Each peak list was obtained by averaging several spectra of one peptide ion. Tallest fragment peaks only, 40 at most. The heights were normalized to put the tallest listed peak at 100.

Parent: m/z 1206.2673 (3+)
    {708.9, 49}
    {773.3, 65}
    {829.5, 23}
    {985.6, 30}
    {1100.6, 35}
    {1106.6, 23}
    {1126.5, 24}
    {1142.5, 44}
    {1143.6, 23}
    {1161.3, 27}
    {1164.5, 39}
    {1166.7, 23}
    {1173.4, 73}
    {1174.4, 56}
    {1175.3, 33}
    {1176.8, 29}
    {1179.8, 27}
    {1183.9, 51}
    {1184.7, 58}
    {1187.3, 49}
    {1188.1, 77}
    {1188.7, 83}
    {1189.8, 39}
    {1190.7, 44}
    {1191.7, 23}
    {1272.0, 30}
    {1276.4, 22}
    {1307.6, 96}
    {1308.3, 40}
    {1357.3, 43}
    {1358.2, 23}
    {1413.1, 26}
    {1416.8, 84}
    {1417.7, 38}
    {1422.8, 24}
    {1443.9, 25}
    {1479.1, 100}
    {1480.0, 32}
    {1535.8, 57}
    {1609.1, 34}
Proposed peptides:
* EIGTM[Oxidation]IDQVAETLWEQVLKPLGDNLM[Oxidation]EENIR [strong]
Chemical formula: C156H254N40O54S2; Cleavages seen: 8 of 30; Order taken from the database: E1-G3, M5-Q8, E11-L13, W14-V17, L18-K19, P20-R31
Explained peaks: [(708.9, "y12++"), (829.5, "y14++"), (985.6, "b9-H2O+"), (1100.6, "y18++"), (1106.6, "y28+++"), (1272.0, "y21++"), (1307.6, "y22++"), (1357.3, "y23++"), (1416.8, "y12+"), (1479.1, "y25++ or b26++"), (1609.1, "y27++")]

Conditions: The specimen is from Rattus norvegicus. How were the ions fragmented? By CID. Fragments were measured at unit resolution, so match them within 0.5 m/z.